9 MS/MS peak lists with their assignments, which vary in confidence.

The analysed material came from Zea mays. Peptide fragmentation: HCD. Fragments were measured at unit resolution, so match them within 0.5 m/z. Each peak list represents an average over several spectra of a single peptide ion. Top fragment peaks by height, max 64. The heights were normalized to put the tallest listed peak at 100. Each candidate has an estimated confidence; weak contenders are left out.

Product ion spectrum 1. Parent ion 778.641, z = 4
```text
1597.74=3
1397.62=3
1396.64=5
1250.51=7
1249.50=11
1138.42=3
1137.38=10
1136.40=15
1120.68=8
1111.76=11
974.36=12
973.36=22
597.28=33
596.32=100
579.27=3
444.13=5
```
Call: RGDDEWVDYIFSLVDKVDSYIPVPQR
Confidence: 90%
Other candidates: none
Peak annotations: 596.32 [y5], 444.13 [b4], 973.36 [b8], 1136.40 [b9], 1249.50 [b10], 1396.64 [b11], 1120.68 [b19^2], 579.27 [y5-NH3], 1111.76 [b19-H2O^2], 597.28 [y5+i], 974.36 [b8+i], 1137.38 [b9+i], 1250.51 [b10+i], 1397.62 [b11+i]

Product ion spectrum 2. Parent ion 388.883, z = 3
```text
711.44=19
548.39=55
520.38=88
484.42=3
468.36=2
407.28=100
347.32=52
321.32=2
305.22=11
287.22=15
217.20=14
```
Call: RFMIYVHAK
Confidence: 90%
Other candidates: none
Peak annotations: 548.39 [b4], 711.44 [b5], 287.22 [b2-NH3], 347.32 [b5-H2O^2], 407.28 [a3]

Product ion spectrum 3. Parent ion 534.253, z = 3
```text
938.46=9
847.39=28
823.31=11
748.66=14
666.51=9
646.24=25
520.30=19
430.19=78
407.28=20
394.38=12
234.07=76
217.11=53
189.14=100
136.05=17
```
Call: SEEAHSISNESPVSK
Confidence: 90%
Other candidates: none
Peak annotations: 234.07 [y2], 430.19 [y4], 646.24 [y6], 847.39 [y8], 217.11 [b2], 823.31 [b8-H2O], 189.14 [a2], 748.66 [y14-H2O^2 or y14-NH3^2]

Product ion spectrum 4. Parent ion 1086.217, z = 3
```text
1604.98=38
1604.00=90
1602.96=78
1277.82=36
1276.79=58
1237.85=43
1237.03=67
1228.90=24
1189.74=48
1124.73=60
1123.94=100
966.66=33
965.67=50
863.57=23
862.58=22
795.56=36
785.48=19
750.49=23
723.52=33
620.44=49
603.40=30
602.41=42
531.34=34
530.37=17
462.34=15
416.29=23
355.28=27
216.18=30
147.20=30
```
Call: STYGTGAFILLNTGEEPTQSSHGLLSTIAYK
Confidence: 90%
Other candidates: none
Peak annotations: 147.20 [y1], 795.56 [y7], 965.67 [y9], 1189.74 [y11], 1276.79 [y12], 1602.96 [y15], 1123.94 [y21^2], 1237.03 [y23^2], 785.48 [b8], 966.66 [y9+i], 1277.82 [y12+i], 1604.00 [y15+i]

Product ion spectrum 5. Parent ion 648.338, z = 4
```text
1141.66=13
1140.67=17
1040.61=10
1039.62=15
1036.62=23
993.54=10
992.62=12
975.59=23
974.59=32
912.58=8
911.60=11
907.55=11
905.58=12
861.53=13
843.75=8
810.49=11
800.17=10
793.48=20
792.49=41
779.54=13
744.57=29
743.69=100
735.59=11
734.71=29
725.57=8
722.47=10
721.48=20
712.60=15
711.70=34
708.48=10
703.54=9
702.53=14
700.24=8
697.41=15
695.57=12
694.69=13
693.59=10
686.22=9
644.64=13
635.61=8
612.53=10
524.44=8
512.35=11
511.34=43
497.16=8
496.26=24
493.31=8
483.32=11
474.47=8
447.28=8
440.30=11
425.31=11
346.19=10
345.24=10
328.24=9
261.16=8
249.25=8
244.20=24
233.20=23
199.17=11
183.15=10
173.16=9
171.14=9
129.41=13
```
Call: TNSHAPLALSLPTM[Oxidation]TGATLNTHTPK
Confidence: 99%
Other candidates: none
Peak annotations: 244.20 [y2], 345.24 [y3], 173.16 [y3^2], 697.41 [y6], 810.49 [y7], 911.60 [y8], 1039.62 [y10], 1140.67 [y11], 644.64 [y12^2], 743.69 [y14^2], 800.17 [y15^2], 843.75 [y16^2], 440.30 [b4], 511.34 [b5], 721.48 [b7], 792.49 [b8], 905.58 [b9], 992.62 [b10], 328.24 [y3-NH3], 199.17 [b2-NH3], 493.31 [b5-H2O], 974.59 [b10-H2O], 483.32 [a5], 512.35 [b5+i], 722.47 [b7+i], 912.58 [y8+i], 1141.66 [y11+i]

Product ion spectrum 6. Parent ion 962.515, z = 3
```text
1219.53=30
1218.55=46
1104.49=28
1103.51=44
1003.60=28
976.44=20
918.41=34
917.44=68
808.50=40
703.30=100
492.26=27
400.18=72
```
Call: VPILSVVVPVLTTDSFDWTISSEGPAR
Confidence: 60%
Other candidates: anything else, 40%
Peak annotations: 400.18 [y4], 703.30 [y7], 917.44 [y9], 1103.51 [y10], 1218.55 [y11], 1003.60 [b10], 492.26 [b5-H2O], 976.44 [b18-H2O^2 or b18-NH3^2], 918.41 [y9+i], 1104.49 [y10+i], 1219.53 [y11+i]

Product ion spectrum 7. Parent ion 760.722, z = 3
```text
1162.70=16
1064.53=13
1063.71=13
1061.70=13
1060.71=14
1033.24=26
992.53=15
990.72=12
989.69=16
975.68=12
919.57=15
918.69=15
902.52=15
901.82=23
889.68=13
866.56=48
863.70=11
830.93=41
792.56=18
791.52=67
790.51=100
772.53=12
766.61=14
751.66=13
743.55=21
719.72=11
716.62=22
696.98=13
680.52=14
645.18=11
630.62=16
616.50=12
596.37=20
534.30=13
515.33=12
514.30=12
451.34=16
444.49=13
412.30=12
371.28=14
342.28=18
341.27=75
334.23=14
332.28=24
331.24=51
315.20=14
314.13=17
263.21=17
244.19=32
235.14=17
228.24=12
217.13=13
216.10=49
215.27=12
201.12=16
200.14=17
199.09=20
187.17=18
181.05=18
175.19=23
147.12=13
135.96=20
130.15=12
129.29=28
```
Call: SQDFAAEVAAQ[Deamidated]TAAKPPPSAPPK
Confidence: 99%
Other candidates: none
Peak annotations: 147.12 [y1], 244.19 [y2], 341.27 [y3], 412.30 [y4], 596.37 [y6], 790.51 [y8], 918.69 [y9], 989.69 [y10], 1060.71 [y11], 766.61 [y16^2], 830.93 [y17^2], 866.56 [y18^2], 975.68 [y20^2], 1033.24 [y21^2], 216.10 [b2], 331.24 [b3], 199.09 [b2-NH3], 314.13 [b3-NH3], 990.72 [y10+i]

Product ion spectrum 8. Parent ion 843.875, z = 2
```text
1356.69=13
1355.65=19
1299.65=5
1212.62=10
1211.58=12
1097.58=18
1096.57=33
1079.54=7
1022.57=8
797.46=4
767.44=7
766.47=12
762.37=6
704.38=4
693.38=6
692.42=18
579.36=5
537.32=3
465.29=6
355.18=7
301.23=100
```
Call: SMLGSDGPSYNNYPGK
Confidence: 90%
Other candidates: none
Peak annotations: 301.23 [y3], 692.42 [y6], 1096.57 [y10], 1211.58 [y11], 1355.65 [y13], 1022.57 [y9-NH3], 1079.54 [y10-NH3], 693.38 [y6+i], 1097.58 [y10+i], 1212.62 [y11+i], 1356.69 [y13+i]

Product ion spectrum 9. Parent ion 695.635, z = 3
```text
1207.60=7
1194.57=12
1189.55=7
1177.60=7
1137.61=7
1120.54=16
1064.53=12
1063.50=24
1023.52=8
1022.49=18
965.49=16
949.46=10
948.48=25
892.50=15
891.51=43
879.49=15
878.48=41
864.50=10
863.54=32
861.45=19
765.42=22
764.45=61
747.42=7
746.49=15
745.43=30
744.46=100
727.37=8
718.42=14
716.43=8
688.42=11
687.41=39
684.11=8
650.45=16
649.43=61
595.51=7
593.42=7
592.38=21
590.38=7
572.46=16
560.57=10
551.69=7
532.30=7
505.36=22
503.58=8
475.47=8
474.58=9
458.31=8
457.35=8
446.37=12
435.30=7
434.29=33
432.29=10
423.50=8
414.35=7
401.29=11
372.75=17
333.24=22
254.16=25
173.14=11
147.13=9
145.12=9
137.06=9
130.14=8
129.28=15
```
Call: RPFGNDGFGDGSNN[Deamidated]GSATGEK
Confidence: 95%
Other candidates: none
Peak annotations: 147.13 [y1], 333.24 [y3], 434.29 [y4], 505.36 [y5], 592.38 [y6], 649.43 [y7], 764.45 [y8], 878.48 [y9], 965.49 [y10], 1022.49 [y11], 1137.61 [y12], 1194.57 [y13], 254.16 [b2], 401.29 [b3], 458.31 [b4], 572.46 [b5], 687.41 [b6], 744.46 [b7], 372.75 [b7^2], 891.51 [b8], 446.37 [b8^2], 948.48 [b9], 1063.50 [b10], 532.30 [b10^2], 1120.54 [b11], 1207.60 [b12], 861.45 [y9-NH3], 1177.60 [y13-NH3], 727.37 [b7-NH3], 1189.55 [b12-H2O], 595.51 [b12-H2O^2], 716.43 [a7], 863.54 [a8], 129.28 [a1 or y1-H2O], 435.30 [y4+i], 593.42 [y6+i], 650.45 [y7+i], 688.42 [b6+i], 745.43 [b7+i], 765.42 [y8+i], 879.49 [y9+i], 892.50 [b8+i], 949.46 [b9+i], 1023.52 [y11+i], 1064.53 [b10+i]